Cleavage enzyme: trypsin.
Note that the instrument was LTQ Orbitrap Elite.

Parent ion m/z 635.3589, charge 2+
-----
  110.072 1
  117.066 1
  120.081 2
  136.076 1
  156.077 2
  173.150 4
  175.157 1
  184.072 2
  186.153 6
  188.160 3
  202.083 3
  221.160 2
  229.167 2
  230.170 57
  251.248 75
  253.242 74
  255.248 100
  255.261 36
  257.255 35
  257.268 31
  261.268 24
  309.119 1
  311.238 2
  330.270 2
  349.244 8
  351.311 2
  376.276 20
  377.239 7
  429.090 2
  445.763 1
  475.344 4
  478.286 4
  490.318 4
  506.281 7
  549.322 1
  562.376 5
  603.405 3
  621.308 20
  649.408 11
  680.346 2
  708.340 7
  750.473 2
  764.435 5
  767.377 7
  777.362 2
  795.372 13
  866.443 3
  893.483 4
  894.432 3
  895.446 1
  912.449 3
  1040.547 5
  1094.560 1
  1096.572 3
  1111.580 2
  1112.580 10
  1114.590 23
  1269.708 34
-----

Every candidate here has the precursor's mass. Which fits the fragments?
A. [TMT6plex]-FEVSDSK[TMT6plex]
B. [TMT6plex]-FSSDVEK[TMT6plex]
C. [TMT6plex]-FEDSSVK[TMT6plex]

Candidate C: [TMT6plex]-FEDSSVK[TMT6plex].

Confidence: 0.99
Peaks accounted for: 120.081 imm F, 230.170 whole tag, 349.244 a1, 376.276 y1, 377.239 b1, 475.344 y2, 478.286 a2, 506.281 b2, 562.376 y3, 621.308 b3, 649.408 y4, 680.346 a4, 708.340 b4, 764.435 y5, 767.377 a5, 777.362 b5-H2O, 795.372 b5, 893.483 y6, 1269.708 p